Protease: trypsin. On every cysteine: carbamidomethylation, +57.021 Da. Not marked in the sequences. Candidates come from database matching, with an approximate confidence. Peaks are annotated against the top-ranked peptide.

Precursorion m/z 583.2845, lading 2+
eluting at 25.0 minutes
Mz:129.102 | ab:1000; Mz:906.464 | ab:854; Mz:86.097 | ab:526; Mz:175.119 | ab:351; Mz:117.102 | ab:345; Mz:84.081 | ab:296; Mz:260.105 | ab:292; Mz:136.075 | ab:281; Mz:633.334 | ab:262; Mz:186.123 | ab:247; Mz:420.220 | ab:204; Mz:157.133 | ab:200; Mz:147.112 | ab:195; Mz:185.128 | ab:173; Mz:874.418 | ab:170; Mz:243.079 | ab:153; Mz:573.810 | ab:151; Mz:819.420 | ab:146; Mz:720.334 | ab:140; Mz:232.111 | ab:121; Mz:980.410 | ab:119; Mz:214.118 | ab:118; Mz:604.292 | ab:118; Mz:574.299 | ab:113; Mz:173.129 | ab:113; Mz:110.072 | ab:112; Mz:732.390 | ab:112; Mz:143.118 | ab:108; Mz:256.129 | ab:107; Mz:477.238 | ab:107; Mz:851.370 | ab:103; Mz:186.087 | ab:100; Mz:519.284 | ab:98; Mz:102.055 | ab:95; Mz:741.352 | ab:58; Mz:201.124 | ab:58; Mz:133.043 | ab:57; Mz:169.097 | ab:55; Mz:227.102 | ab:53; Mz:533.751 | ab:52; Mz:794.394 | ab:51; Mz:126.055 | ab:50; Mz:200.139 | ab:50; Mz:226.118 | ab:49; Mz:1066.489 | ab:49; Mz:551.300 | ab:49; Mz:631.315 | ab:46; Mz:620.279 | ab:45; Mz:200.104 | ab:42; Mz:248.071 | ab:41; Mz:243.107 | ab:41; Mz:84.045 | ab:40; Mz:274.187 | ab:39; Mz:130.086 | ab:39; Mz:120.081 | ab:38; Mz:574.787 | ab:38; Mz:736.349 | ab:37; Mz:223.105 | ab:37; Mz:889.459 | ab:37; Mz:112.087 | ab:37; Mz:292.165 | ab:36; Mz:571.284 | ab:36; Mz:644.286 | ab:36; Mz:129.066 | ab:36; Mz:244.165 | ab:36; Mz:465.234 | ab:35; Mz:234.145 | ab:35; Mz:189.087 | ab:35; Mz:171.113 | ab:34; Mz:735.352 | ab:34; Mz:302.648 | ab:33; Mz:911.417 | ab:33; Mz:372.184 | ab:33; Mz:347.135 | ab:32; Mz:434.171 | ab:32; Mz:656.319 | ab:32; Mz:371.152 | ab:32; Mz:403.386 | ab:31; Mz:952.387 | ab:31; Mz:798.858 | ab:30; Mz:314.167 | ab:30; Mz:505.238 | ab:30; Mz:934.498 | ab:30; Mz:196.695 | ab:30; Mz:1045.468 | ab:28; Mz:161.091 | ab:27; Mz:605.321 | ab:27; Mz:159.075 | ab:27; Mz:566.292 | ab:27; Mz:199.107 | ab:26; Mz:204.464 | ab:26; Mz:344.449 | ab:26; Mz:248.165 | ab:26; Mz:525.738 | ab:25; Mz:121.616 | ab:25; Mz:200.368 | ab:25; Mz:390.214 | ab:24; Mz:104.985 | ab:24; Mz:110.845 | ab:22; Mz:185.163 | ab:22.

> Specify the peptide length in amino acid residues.
11 residues.

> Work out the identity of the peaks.
immonium R-NH3 112.087, immonium C(cam) 133.043, y1 175.119, a2 232.111, b2 260.105, b3 347.135, y4 420.220, b4 434.171, y5 519.284, y10++ 533.751, y6 633.334, y7 732.390, y8 819.420, y9 906.464, y10 1066.489

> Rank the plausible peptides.
  VCSSVNVGSTR	0.99

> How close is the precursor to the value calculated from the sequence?
m/z calculated: 583.2851. Resulting error: -1.1 ppm.

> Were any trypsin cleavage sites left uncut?
Missed cleavages: none.

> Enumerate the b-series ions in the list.
b2, b3 and b4.

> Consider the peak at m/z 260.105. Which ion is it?
The peak at m/z 260.105 comes from b2, that is, the first 2 residues (VC), charge 1+.